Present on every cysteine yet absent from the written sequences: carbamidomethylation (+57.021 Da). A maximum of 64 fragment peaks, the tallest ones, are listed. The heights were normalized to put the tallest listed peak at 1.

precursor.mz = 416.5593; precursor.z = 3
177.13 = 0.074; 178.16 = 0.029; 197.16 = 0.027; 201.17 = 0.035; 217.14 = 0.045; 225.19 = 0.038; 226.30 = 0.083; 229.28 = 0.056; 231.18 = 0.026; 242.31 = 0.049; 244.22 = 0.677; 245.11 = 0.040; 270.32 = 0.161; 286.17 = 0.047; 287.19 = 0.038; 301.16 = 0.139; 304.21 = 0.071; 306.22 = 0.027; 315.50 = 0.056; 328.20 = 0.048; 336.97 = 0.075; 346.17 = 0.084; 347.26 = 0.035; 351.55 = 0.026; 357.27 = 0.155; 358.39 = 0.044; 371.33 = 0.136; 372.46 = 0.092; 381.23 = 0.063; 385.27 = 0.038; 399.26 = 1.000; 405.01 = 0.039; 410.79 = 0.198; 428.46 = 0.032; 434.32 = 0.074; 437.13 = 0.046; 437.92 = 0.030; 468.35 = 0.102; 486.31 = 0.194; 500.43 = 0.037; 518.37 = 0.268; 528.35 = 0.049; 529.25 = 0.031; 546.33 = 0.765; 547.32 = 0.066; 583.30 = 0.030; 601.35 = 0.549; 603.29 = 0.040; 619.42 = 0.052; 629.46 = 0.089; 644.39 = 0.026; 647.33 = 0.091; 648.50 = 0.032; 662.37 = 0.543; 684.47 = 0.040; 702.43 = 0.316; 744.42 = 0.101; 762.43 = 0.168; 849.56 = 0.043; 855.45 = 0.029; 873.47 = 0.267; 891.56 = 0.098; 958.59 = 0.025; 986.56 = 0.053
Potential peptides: {"RIEFTDELPK": "99%"}
Molecular formula: C56H90N14O18 | Monoisotopic mass: 1246.6558 Da | Precursor mass error: +0.3 ppm | Share of listed intensity explained: 73% | Cleavages seen: 7 of 9 | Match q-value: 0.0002 | Observed mass: 1246.656 Da
Marked peaks: 399.26: b3, 546.33: b4 or y9^2+, 244.22: y2, 601.35: y5, 702.43: y6, 518.37: a4, 873.47: b7-H2O, 410.79: precursor-H2O^3+, 486.31: y4, 762.43: b6, 270.32: b2, 357.27: y3, 301.16: y5^2+, 371.33: a3, 468.35: y4-H2O, 744.42: b6-H2O, 891.56: b7, 647.33: b5, 629.46: b5-H2O, 381.23: b3-H2O, 986.56: b8-H2O, 528.35: b4-H2O, 242.31: a2, 358.39: y3 M+1, 849.56: y7, 648.50: b5 M+1, 583.30: y5-H2O

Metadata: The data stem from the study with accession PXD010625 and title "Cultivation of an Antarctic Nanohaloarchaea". Experimental condition: run type: fraction series; organism: Candidatus Nanohaloarchaeum antarcticus with Halorubrum lacusprofundi (enrichment co-culture); material: cells (whole cell protein extract); extract: SDS-PAGE gel slice, in-gel trypsin digest; fraction: gel slice 52-95 kDa. Protease used: trypsin. Instrument used: Orbitrap Fusion Lumos. Fragments were measured at unit resolution, so match them within 0.5 m/z.